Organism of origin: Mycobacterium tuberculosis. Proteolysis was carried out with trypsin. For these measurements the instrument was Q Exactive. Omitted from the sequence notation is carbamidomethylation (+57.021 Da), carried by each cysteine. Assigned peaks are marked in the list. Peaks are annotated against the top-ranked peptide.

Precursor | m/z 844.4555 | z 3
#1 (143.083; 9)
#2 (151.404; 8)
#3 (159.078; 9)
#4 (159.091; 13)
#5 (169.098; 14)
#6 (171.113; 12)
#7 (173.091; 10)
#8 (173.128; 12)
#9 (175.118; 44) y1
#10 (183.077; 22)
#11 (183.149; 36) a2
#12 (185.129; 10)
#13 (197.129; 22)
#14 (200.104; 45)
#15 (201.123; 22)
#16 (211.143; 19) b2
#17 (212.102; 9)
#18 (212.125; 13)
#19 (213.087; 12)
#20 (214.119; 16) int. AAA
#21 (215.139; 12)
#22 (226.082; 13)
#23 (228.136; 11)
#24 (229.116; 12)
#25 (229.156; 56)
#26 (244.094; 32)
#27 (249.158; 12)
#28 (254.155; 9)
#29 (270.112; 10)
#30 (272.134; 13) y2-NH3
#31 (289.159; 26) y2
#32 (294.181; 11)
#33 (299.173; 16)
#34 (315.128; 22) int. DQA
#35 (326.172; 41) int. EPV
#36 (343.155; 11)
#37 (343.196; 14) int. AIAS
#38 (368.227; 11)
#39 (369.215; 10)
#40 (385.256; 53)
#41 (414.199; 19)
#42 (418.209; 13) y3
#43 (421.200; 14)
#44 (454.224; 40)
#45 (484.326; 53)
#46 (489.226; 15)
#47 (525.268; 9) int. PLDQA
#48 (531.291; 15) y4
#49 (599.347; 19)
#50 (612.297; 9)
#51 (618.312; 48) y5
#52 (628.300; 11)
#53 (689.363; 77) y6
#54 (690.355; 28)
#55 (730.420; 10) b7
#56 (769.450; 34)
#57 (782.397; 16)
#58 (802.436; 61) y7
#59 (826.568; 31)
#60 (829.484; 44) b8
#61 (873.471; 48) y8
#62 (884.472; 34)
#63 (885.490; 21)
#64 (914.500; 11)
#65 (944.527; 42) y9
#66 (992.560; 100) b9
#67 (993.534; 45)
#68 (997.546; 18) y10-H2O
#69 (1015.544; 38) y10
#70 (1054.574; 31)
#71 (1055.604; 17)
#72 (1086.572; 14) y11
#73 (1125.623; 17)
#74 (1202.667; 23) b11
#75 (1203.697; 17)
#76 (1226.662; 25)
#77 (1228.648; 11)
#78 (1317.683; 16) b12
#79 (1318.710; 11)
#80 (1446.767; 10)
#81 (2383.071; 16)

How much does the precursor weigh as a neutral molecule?
2530.345 Da = 3 × (m/z − 1.00728).

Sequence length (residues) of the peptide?
It has 24 residues.

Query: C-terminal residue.
R = arginine.

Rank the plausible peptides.
LPPPEPVVYPLDQAAAAIASLENR
Probability: 0.99

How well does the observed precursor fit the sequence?
The theoretical m/z is 844.4550, which gives an error of +0.6 ppm.

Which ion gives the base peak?
m/z 992.560 = b9; the first 9 residues (LPPPEPVVY), charge 1+.

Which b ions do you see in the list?
b2, b7, b8, b9, b11 and b12.

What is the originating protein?
NADPH quinone oxidoreductase (fadB4, A0A045JB82), residues 288 to 311.